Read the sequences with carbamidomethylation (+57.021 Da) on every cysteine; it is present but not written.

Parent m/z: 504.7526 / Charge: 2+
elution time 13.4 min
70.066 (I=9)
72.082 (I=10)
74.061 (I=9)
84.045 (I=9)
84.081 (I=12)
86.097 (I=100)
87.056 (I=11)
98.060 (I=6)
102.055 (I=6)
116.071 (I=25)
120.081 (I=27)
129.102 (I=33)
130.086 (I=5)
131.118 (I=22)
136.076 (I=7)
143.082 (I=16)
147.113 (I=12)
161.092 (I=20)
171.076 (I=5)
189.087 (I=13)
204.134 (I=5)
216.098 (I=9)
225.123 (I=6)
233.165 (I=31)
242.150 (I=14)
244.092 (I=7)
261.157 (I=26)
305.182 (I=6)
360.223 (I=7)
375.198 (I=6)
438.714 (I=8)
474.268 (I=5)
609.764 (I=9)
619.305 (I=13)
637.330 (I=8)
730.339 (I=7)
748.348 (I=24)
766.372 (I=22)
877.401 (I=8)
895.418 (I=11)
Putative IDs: {"LQ(+0.98)EYNVGGK": "probable, 90%", "LQEYNVGGK with an M+1 precursor": "outside chance, 5%"}
Either deamidation, or the instrument picked a heavier isotope.
Modified residues: deamidation on Q2
Chemical formula: C44H69N11O16
Intensity explained: 57%
Protein match: Large proline-rich protein BAG6 (BAG6, P46379)
Position in protein: 72-80
Measured neutral mass: 1007.491 Da
Fragment assignments for the first candidate: 72.082 [imm V] | 84.045 [imm E-H2O] | 84.081 [imm K-NH3] | 86.097 [imm L/I] | 87.056 [imm N] | 102.055 [imm E] | 129.102 [y1-H2O] | 130.086 [y1-NH3] | 136.076 [imm Y] | 147.113 [y1] | 204.134 [y2] | 225.123 [b2-H2O] | 261.157 [y3] | 360.223 [y4] | 474.268 [y5] | 637.330 [y6] | 730.339 [b6-H2O] | 748.348 [b6] | 766.372 [y7] | 877.401 [y8-H2O] | 895.418 [y8]

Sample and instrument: Source species: Homo sapiens. The sample: run type: fraction series; strain: Hep3B; material: cells; health: hepatocellular carcinoma; method: Q Exactive, data-dependent LC-MS/MS; fraction: fraction 21. For these spectra the fragmentation method was HCD.